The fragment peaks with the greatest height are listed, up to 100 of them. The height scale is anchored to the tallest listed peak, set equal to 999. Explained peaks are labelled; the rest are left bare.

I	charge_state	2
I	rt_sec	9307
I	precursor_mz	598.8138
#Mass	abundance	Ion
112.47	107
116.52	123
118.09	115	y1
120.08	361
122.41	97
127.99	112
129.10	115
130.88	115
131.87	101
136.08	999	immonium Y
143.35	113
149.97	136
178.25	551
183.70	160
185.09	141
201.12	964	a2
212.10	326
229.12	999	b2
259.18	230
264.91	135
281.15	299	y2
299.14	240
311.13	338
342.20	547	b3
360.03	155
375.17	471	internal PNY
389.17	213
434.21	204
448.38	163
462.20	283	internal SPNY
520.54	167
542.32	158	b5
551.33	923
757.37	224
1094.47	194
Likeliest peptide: DLLISPNYYV [confident]
Modifications: none
Calculated monoisotopic mass: 1195.6125 Da
Error: +0.5 ppm
Bond coverage: 5 of 9
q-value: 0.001
Protein match: Proteasome activator complex subunit 4 (C14C10.5, Q17971)
Residues: 1899-1908
Protein's organism: Caenorhabditis elegans
Precursor neutral mass: 1195.613 Da
Order not shown by the fragments: D1-L2, I4-S5, P6-Y8

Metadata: This one is from Caenorhabditis elegans. Enzyme used for proteolysis: trypsin. Run on Orbitrap Fusion Lumos, fragmented with HCD.